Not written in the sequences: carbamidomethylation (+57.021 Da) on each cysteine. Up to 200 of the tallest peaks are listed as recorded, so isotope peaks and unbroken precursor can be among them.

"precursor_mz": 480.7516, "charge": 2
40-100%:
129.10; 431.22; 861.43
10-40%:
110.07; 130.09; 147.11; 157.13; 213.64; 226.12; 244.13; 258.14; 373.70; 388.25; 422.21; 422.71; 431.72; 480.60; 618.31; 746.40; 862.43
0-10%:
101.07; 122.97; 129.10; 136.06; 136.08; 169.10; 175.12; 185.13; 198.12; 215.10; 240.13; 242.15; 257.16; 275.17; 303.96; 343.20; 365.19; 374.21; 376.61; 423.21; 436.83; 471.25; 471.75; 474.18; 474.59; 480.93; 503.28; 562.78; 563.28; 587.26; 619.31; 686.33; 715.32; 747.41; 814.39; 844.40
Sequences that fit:
1) VN[Deamidated]KDDIQK | near certain
Molecular formula: C40H69N11O16
Mass error: -3.9 ppm
Cleavages seen: 7 of 7
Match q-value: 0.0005
Fragment ions: 101.07 -> immonium Q; 129.10 -> y1-H2O+; 130.09 -> y1-NH3+; 147.11 -> y1+; 215.10 -> b2+; 242.15 -> int. IQ; 244.13 -> int. N[Deamidated]K; 257.16 -> y2-H2O+; 258.14 -> y2-NH3+; 275.17 -> y2+; 343.20 -> b3+; 365.19 -> y6-NH3++; 373.70 -> y6++; 374.21 -> y6++ M+1; 388.25 -> y3+; 422.21 -> y7-H2O++; 422.71 -> y7-NH3++; 423.21 -> y7-NH3++ M+1; 431.22 -> y7++; 431.72 -> y7++ M+1; 474.18 -> int. N[Deamidated]KDD; 503.28 -> y4+; 618.31 -> y5+; 619.31 -> y5+ M+1; 686.33 -> b6+; 746.40 -> y6+; 747.41 -> y6+ M+1; 814.39 -> b7+; 844.40 -> y7-NH3+; 861.43 -> y7+; 862.43 -> y7+ M+1

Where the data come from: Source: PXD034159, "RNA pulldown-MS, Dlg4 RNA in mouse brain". The biological material was derived from Mus musculus. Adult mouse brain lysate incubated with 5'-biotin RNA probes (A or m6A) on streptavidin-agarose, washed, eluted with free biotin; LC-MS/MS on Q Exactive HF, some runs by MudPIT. Cleavage enzyme: trypsin. Data were collected on Q Exactive HF.